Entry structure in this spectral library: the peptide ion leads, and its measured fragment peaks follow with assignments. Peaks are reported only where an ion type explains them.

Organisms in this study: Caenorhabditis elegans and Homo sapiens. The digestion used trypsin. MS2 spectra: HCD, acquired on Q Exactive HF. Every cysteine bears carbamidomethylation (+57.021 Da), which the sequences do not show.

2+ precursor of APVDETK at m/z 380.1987
70.066	90	immonium P
72.082	28	immonium V
74.061	9	immonium T
84.045	13	immonium E-H2O
84.081	46	immonium K-NH3
88.040	6	immonium D
101.108	4	immonium K
102.055	11	immonium E
129.102	56	y1-H2O
130.087	23	y1-NH3
141.102	43	a2
147.113	40	y1
169.098	22	b2
169.134	40	int PV-CO
187.107	6	int VD-CO
197.129	19	int PV
215.102	5	int VD
230.150	12	y2-H2O
245.077	5	int DE
248.161	54	y2
312.156	15	int PVD
344.145	5	int VDE
344.679	100	y6++
346.123	5	int DET
359.192	11	y3-H2O
377.203	10	y3
441.198	12	int PVDE
492.231	37	y4
542.246	5	int PVDET
591.299	47	y5
688.351	12	y6
Chance of being right: 0.99

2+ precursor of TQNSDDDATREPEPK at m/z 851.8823
129.103	26	y1-H2O
130.086	5	y1-NH3
147.113	25	y1
173.092	5	int AT
212.104	5	b2-H2O
226.155	22	y2-H2O
230.114	50	b2
244.166	100	y2
344.152	5	b3
355.198	8	y3-H2O
373.209	5	y3
470.259	13	y4
680.307	5	y12++
737.326	17	y13++
801.363	7	y14++
842.867	6	parent-H2O++
843.365	10	parent-NH3++
927.483	12	y8
1042.515	8	y9
1157.545	7	y10
1205.506	7	a11
1216.456	4	b11-NH3
1233.490	11	b11
1272.571	11	y11
1359.588	12	y12
1431.592	10	a13
1456.619	5	y13-NH3
1459.596	40	b13
1473.636	29	y13
Chance of being right: 0.99

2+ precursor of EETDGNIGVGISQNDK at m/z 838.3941
129.103	27	y1-H2O
130.086	13	y1-NH3
147.113	23	y1
172.073	9	int GN
216.099	14	int SQ
217.083	14	int TD
231.097	28	a2
241.081	19	b2-H2O
259.093	24	b2
262.139	9	y2
287.100	9	int DGN
342.130	13	b3-H2O
376.183	34	y3
388.147	18	int TDGN
487.213	18	y4-NH3
504.240	14	y4
514.178	9	b5-H2O
591.274	74	y5
646.234	9	b6
741.304	12	b7-H2O
761.381	75	y7
860.445	14	y8
917.469	100	y9
1030.548	22	y10
1201.625	11	y12
Chance of being right: 0.99

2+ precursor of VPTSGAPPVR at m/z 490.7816
70.066	100	immonium P
72.081	54	immonium V
74.061	9	immonium T
169.134	19	a2
175.120	26	y1
197.129	16	b2
226.118	13	int GAP
441.248	19	y9++
451.266	8	y4-NH3
468.292	21	y4
596.353	12	y6
683.383	35	y7
784.434	32	y8
Chance of being right: 0.99

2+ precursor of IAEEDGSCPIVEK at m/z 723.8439
102.055	24	immonium E
129.102	51	y1-H2O
130.087	29	y1-NH3
133.044	11	immonium C(cam)
147.113	52	y1
157.134	67	a2
185.129	100	b2
258.146	23	y2-H2O
276.157	39	y2
314.173	20	b3
375.226	27	y3
585.363	58	y5
745.391	25	y6
832.420	15	y7
889.444	42	y8
1004.468	40	y9
1133.522	26	y10
1262.562	26	y11
1333.596	23	y12
Chance of being right: 0.99